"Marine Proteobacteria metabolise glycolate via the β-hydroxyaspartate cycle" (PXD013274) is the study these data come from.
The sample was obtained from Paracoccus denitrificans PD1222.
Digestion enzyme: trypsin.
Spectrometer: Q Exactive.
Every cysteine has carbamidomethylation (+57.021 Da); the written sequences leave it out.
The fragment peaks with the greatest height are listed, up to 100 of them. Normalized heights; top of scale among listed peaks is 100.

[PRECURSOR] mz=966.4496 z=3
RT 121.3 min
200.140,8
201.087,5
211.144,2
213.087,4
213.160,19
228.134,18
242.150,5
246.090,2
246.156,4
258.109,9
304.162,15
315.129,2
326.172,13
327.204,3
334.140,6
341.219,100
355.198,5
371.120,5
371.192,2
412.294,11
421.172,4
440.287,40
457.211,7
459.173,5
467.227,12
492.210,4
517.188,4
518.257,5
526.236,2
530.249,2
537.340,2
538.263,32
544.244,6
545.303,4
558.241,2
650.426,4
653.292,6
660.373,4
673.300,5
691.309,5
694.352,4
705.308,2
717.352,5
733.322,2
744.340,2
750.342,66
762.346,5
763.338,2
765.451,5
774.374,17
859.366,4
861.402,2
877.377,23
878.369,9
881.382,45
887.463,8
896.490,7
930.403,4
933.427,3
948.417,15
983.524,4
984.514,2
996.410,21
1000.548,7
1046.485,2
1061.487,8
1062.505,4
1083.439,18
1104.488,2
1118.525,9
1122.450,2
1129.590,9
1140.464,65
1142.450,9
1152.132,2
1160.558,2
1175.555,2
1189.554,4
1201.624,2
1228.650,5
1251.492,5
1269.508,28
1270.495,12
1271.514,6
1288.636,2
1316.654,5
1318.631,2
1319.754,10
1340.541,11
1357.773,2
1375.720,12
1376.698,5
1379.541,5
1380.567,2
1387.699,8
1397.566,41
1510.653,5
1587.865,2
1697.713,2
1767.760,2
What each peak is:
304.162	y2
467.227	y3
538.263	y4
653.292	y5
750.342	y6
881.382	y7
996.410	y8
1083.439	y9
1140.464	y10
1269.508	y11
1340.541	y12
1397.566	y13
1510.653	y14
1767.760	y17
213.160	b2
341.219	b3
440.287	b4
537.340	b5
650.426	b6
765.451	b7
896.490	b8
983.524	b9
1201.624	b11
1316.654	b12
1387.699	b13
733.322	y6-17
1122.450	y10-18
1251.492	y11-18
412.294	a4
200.140	internal-VQ-28
201.087	internal-AE
211.144	internal-PL
213.087	internal-PD
228.134	internal-VQ
242.150	internal-ALG
258.109	internal-ADA
315.129	internal-GAEG
326.172	internal-PLD
327.204	internal-VQV
334.140	internal-FAD
371.192	internal-ADAL
421.172	internal-SFAD
457.211	internal-PLDM
544.244	internal-PLDMS
691.309	internal-PLDMSF
First choice: LVQVPLDMSFADALGAEGSDMPDAYER (prob. 0.99)
PTMs: none
Molecular formula: C125H193N31O44S2
Precursor error: +0.4 ppm
Share of listed intensity explained: 70%
From protein: Glucose-6-phosphate 1-dehydrogenase (zwf, A1B3F0)
Residues: 405-431
Protein's organism: Paracoccus denitrificans